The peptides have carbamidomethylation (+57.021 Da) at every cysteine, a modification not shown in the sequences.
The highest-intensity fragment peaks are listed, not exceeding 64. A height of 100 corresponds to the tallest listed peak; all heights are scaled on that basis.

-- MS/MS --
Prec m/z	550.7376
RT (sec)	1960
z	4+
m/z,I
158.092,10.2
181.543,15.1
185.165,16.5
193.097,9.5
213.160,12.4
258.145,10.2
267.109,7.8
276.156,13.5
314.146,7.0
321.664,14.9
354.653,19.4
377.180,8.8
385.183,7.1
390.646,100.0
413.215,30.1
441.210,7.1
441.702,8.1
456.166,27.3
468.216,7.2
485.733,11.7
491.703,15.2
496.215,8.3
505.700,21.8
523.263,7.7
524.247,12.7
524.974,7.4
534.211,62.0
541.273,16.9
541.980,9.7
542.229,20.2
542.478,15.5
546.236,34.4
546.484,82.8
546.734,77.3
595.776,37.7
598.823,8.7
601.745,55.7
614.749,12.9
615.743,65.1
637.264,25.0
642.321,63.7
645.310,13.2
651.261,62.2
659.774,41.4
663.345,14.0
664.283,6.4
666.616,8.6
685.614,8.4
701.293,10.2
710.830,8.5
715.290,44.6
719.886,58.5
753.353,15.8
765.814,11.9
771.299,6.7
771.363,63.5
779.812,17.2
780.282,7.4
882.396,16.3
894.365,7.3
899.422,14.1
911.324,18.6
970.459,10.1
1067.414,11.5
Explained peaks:
parent-NH3++++: 546.484
parent-NH3++++ isotope: 546.734
y5: 642.321
y6: 771.363
y10++: 595.776
parent-H2O++++: 546.236
y3: 413.215
b8: 911.324
y4: 541.273
y7-NH3: 882.396
y6-H2O: 753.353
y5++: 321.664
y7: 899.422
y2: 276.156
y11++: 645.310
y4-NH3: 524.247
y8++: 485.733
b10: 1067.414
a2: 158.092
y2-H2O: 258.145
y8: 970.459
y6-H2O++: 377.180
y12++: 710.830
int. ETQH: 496.215
y7-NH3++: 441.702
y4-H2O: 523.263
b7: 780.282
b4: 385.183
y7-H2O++: 441.210
b3: 314.146
Best match: NAQAIEDMVGYAQETQHEK plus a calcium ion in place of two protons (+37.947 Da), site not determined
ID confidence: very likely, 90%
Organism: Homo sapiens

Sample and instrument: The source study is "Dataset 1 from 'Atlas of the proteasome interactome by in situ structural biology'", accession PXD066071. Species sampled: Homo sapiens. The sample: treatment: in situ SDA crosslinking with UV; fraction: SEC fraction 7. The proteins had been digested by trypsin. Mass spectrometer used: Orbitrap Eclipse.